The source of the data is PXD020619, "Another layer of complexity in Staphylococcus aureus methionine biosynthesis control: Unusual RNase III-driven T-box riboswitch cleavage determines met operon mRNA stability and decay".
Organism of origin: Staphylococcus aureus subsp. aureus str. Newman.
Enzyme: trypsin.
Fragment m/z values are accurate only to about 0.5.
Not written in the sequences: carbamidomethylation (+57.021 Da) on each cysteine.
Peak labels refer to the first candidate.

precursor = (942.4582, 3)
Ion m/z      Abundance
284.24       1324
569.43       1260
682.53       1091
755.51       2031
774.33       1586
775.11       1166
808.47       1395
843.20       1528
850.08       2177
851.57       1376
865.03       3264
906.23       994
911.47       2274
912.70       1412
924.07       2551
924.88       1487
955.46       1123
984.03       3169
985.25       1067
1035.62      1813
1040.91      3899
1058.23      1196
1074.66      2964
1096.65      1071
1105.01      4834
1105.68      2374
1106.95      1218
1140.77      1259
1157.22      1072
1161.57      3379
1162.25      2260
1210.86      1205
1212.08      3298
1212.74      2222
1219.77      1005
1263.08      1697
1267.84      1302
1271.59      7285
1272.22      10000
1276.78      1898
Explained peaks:
y(2) 284.24
y(7) 774.33
y(8) 911.47
y(9) 1074.66
y(15)++ 865.03
y(17)++ 984.03
y(18)++ 1040.91
y(19)++ 1105.01
y(20)++ 1161.57
y(21)++ 1212.08
y(22)++ 1276.78
y(22)+++ 851.57
b(11) 1210.86
b(19)++ 1106.95
b(23)++ 1271.59
y(22)-H2O++ 1267.84
y(14)++ or y(21)+++ 808.47
Peptide call: SSVETLELTHLIVEEAYHCGASDVR[Label:13C(6)15N(4)]
Probability: 0.99
Share of listed intensity explained: 51%; Bonds covered: 13 of 24; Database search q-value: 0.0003; From protein: Aminopeptidase PepS (pepS, A0A0H3K9D2); Species: Staphylococcus aureus; Observed mass: 2824.353 Da